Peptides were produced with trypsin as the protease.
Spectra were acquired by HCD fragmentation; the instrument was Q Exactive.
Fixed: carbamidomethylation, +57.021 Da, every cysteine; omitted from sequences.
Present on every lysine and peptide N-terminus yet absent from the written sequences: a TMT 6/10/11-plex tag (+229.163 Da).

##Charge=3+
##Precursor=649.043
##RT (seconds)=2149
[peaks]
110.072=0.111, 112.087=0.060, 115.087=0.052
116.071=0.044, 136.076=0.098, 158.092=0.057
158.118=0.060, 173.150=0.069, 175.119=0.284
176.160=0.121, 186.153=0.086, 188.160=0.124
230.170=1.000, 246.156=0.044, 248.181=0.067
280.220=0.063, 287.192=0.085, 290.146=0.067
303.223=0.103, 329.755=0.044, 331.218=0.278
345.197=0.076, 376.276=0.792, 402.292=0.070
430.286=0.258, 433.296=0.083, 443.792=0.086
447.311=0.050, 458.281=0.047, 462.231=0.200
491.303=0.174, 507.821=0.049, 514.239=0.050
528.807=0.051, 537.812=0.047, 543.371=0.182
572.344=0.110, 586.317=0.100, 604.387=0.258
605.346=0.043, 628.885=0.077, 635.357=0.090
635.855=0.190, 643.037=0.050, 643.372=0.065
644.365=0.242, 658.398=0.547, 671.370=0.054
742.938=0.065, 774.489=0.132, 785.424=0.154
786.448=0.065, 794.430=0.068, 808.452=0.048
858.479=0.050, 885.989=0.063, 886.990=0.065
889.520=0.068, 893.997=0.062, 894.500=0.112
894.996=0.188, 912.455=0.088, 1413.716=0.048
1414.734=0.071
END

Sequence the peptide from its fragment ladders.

The precursor at m/z 649.043 with charge 3+ has a neutral mass of 1944.107 Da.

y ladder, starting at 19.018 for water plus a proton, read from the C-terminus:
y1 376.276: +357.258 = K(+229.16)
y2 491.303: +115.027 = D
y3 604.387: +113.084 = L/I
y5 774.489: +170.102 = a gap that may be A + V, or G + L/I (this step gives no order)
y6 889.520: +115.031 = D
Gap from the last y ion to MH+: 1055.59 = a stretch that the mass alone does not identify

b ions, from the N-terminus, starting at a proton (1.007):
b1 331.218: +330.211 = T with the terminal +229.16
b2 430.286: +99.068 = V
b3 543.371: +113.085 = L/I
b4 658.398: +115.027 = D

Between the cleavages of b 658.398 and y 889.520, by the precursor mass: 398.20 = a stretch that the mass alone does not identify

So far the sequence reads TVLD<398.20>D<170.102>LDK, with masses in place of the unread parts. Each L may be isoleucine.

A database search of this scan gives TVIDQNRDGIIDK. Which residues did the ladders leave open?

Gap 398.20 -> QNR (398.203)
Gap 170.102 -> GI (170.106)
Peptide mass: 1944.105 Da (calculated).

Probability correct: 0.99
Annotation:
R-17 immonium 112.087
cleaved tag 230.170
y2^2 246.156
a1 303.223
b1 331.218
y1 376.276
a2 402.292
b2 430.286
y2 491.303
internal DQNR 514.239
b7^2 528.807
b3 543.371
b8^2 586.317
y3 604.387
y9-18^2 635.357
y9-17^2 635.855
p-18^3 643.037
p-17^3 643.372
y9^2 644.365
b4 658.398
b10^2 671.370
y5 774.489
b12^2 785.424
y6 889.520